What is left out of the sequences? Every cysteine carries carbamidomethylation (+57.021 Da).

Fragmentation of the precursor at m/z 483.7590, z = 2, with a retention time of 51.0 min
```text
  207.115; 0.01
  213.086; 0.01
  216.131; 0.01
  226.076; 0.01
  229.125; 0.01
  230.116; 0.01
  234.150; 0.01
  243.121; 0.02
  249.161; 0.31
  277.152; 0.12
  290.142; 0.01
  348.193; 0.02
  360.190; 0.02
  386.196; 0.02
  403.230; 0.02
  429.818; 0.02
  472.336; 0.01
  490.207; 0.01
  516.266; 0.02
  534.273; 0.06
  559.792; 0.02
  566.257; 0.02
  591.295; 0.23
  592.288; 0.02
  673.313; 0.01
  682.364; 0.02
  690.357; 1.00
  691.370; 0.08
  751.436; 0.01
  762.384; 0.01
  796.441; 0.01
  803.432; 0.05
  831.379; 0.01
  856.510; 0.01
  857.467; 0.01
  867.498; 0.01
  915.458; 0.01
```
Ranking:
- YIVGMLDR (very strong, 99%)
PTMs: none
Molecular formula: C43H71N11O12S
Calculated mass: 965.5004 Da
Error: +3.1 ppm
Matched intensity: 80%
Bond coverage: 6 of 7
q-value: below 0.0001
Marked peaks:
mz,ion
290.142,y2
403.230,y3
534.273,y4
591.295,y5
690.357,y6
803.432,y7
277.152,b2
386.196,y3-NH3
516.266,y4-H2O
249.161,a2

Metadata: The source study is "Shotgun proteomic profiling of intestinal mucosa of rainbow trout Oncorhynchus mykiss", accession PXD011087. Taxon: Oncorhynchus mykiss. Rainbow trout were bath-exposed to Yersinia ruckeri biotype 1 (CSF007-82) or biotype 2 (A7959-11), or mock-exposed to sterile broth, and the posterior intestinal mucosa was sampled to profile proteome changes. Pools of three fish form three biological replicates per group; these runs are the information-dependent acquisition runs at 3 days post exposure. Experimental condition: material: posterior intestinal mucosa; treatment: Yersinia ruckeri biotype 2 (A7959-11) bath exposure; time: 3 days post exposure; extract: FASP tryptic digest. The digest was prepared with trypsin. The measurements were made on TripleTOF 5600.